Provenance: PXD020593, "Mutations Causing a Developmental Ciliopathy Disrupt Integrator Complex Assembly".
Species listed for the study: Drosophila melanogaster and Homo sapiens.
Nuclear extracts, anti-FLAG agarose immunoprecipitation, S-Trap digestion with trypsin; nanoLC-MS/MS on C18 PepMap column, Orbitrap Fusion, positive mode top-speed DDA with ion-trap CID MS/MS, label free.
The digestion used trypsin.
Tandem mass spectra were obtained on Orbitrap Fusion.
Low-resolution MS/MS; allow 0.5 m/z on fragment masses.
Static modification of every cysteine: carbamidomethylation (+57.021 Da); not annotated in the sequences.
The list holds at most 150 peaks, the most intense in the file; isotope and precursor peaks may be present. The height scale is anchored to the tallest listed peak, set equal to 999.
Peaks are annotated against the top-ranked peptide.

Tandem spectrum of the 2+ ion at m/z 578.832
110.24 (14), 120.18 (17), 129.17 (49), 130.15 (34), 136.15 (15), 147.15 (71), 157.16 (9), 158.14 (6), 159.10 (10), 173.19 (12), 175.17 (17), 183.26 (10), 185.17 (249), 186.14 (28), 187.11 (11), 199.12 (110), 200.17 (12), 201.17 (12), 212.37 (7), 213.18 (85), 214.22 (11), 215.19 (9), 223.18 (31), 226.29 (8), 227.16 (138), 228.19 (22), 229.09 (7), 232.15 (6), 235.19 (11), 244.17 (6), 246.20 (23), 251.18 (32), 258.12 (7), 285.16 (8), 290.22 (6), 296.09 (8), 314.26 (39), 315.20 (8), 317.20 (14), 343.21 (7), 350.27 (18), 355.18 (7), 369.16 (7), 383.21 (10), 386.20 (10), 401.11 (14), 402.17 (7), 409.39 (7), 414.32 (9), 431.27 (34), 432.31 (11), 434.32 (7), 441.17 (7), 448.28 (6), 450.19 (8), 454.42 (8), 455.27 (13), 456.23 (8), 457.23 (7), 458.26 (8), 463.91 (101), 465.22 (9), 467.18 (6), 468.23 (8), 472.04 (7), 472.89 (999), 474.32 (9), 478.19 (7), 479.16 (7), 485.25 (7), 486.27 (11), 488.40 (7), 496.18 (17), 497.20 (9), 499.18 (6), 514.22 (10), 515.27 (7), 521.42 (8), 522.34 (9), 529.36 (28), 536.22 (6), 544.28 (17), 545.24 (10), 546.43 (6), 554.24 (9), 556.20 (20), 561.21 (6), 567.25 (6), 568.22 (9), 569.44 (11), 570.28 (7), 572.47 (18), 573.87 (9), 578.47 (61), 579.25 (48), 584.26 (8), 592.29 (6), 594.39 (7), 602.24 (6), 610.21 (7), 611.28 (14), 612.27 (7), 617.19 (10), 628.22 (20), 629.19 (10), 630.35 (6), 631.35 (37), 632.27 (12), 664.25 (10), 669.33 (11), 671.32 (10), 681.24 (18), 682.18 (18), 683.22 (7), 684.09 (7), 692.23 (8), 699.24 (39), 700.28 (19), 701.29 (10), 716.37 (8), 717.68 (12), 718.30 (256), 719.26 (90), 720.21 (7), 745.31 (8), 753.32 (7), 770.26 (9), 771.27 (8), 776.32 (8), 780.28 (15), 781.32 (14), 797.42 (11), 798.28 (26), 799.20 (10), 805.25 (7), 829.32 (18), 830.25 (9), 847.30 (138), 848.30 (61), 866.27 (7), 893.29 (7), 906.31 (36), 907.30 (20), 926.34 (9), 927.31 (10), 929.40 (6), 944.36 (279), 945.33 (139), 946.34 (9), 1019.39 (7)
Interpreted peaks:
* 147.15 = y1
* 246.20 = y2
* 431.27 = y4
* 631.35 = y6
* 718.30 = y7
* 847.30 = y8
* 944.36 = y9
* 472.89 = y9 2+
* 529.36 = y10 2+
* 213.18 = b2
* 129.17 = y1-H2O
* 463.91 = y9-H2O 2+
* 185.17 = a2
* 432.31 = y4 isotope
* 632.27 = y6 isotope
* 719.26 = y7 isotope
* 848.30 = y8 isotope
* 945.33 = y9 isotope
Peptide candidates: {"VLPESSINAVK": 0.99}
Modifications: none | Chemical formula: C51H89N13O17 | Bond coverage: 8 of 10 | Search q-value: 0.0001 | Protein match: Csl4 (Csl4, Q9VKJ4) | Protein positions: 194-204 | Species: Drosophila melanogaster | Neutral mass: 1155.649 Da | Residues the ladder does not order: S6-I7, N8-A9